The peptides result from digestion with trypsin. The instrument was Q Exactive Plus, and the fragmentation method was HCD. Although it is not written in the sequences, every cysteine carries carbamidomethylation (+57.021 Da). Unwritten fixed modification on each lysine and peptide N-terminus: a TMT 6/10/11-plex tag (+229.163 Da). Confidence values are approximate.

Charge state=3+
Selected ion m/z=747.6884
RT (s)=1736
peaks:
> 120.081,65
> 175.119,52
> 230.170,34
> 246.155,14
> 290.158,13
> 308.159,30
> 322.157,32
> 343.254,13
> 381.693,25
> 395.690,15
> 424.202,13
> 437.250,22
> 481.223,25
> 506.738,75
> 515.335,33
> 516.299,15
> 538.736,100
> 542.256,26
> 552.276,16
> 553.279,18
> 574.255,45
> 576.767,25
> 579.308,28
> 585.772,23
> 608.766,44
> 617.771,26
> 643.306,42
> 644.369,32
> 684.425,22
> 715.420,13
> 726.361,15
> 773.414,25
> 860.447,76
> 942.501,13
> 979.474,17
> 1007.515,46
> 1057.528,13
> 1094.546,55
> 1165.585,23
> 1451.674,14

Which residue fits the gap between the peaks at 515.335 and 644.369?
Gap of 129.034 observed, consistent with residue mass 129.043 for glutamate (E).

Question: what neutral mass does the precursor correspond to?
Using (m/z − 1.00728) × 3, the mass is 2240.043 Da.

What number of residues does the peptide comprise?
18 residues in total.

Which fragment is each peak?
175.119 [y1 +R], 246.155 [y2 +A], 515.335 [y5 +GLV], 644.369 [y6 +E], 773.414 [y7 +E], 860.447 [y8 +S], 1007.515 [y9 +F], 1094.546 [y10 +S], 1165.585 [y11 +A], 1451.674 [y14 +GND], 643.306 [b3 +EM(ox)H], 322.157 [b3^2+], 395.690 [b4^2+ +F], 424.202 [b5^2+ +G], 481.223 [b6^2+ +N], 538.736 [b7^2+ +D], 574.255 [b8^2+ +A], 617.771 [b9^2+ +S], 579.308 [b3-CH4SO], 608.766 [b9-H2O^2+], 120.081 [imm. F], 230.170 [whole tag]

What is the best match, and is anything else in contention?
EM(ox)HFGNDASFSEEGLVAR 0.98

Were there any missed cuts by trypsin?
It has none.

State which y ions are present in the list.
y1, y2, y5, y6, y7, y8, y9, y10, y11 and y14.

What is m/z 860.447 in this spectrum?
Assignment for m/z 860.447: y8, i.e. the last 8 residues (SEEGLVAR), charge 1+.